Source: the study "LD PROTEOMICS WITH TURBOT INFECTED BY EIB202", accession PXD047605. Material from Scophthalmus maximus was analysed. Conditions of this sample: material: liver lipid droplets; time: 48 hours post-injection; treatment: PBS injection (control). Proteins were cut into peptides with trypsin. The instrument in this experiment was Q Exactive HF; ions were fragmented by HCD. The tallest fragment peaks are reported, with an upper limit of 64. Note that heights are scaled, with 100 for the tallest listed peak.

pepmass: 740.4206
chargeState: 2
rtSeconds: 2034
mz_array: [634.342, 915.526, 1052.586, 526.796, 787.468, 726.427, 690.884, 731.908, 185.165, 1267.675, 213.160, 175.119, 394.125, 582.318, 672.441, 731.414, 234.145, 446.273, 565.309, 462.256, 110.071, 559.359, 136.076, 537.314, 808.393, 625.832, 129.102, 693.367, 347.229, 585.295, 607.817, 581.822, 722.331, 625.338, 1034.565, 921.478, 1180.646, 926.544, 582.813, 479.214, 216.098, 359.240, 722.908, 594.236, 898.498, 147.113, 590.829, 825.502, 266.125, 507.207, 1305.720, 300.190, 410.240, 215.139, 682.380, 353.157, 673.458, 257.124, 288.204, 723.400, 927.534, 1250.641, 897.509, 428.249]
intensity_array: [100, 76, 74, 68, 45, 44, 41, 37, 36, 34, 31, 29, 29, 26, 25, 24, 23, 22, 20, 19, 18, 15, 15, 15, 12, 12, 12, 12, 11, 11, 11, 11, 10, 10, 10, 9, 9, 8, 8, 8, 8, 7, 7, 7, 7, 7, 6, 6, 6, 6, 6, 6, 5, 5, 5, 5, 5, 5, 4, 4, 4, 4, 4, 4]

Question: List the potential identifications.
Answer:
#1 VLSQHQDLLSAIR (99%)

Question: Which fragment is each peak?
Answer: y11(2+) at 634.342 | y8 at 915.526 | y9 at 1052.586 | y9(2+) at 526.796 | y7 at 787.468 | y12(2+) at 690.884 | p-NH3(2+) at 731.908 | a2 at 185.165 | y11 at 1267.675 | b2 at 213.160 | y1 at 175.119 | y10-NH3(2+) at 582.318 | y6 at 672.441 | p-H2O(2+) at 731.414 | y4 at 446.273 | b5 at 565.309 | H immonium at 110.071 | y5 at 559.359 | a5 at 537.314 | b7 at 808.393 | y11-NH3(2+) at 625.832 | b6 at 693.367 | y10-H2O(2+) at 581.822 | y11-H2O(2+) at 625.338 | b9 at 1034.565 | b8 at 921.478 | y10 at 1180.646 | int. SQ at 216.098 | y3 at 359.240 | y8-NH3 at 898.498 | y10(2+) at 590.829 | int. QH at 266.125 | b12 at 1305.720 | b3 at 300.190 | b4-H2O at 410.240 | int. SQH at 353.157 | y2 at 288.204 | y11-NH3 at 1250.641 | y8-H2O at 897.509 | b4 at 428.249